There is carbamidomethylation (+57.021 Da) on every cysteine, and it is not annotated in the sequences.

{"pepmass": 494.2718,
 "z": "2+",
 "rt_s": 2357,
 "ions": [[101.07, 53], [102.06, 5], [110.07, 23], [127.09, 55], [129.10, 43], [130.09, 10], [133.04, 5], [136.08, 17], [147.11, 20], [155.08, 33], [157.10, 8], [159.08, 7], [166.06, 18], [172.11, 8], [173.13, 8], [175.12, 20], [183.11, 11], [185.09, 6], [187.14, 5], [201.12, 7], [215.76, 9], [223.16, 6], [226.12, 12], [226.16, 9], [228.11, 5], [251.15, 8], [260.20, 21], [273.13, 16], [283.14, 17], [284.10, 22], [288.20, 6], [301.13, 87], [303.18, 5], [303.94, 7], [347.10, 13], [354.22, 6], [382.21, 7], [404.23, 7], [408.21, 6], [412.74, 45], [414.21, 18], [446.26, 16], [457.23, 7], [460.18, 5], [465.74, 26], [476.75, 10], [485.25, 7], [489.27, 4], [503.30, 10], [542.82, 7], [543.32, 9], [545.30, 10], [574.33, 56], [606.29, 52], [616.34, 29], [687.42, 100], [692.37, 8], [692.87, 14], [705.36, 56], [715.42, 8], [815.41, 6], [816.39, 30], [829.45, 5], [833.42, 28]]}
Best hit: YHLAVTQR
Probability: 99%
Mods: none
Formula: C44H70N14O12
Theoretical neutral mass: 986.5298 Da
Mass error: -0.7 ppm
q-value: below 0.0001
Source protein: Amine oxidase [copper-containing] 3 (Aoc3, O70423)
Location: 630-637
Measured neutral mass: 986.529 Da
Peak annotations:
| m/z | ion |
|---|---|
| 687.42 | y6 |
| 301.13 | b2 |
| 574.33 | y5 |
| 101.07 | Q immonium |
| 412.74 | y7 2+ |
| 110.07 | H immonium |
| 175.12 | y1 |
| 414.21 | b3 |
| 136.08 | Y immonium |
| 273.13 | a2 |
| 503.30 | y4 |
| 485.25 | b4 |
| 404.23 | y3 |
| 303.18 | y2 |
Probably mixed in: GPQVCGELK (2+, m/z 494.25): y1 147.11, b2 155.08, y2 260.20, b3 283.14, b4 382.21, y4 446.26, y5 606.29, y6 705.36, y7 833.42

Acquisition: This one is from Mus musculus. The sample: genotype: wild type; health: healthy. Digest: trypsin. Mass spectrometer: Q Exactive HF-X. Fragmentation method: HCD.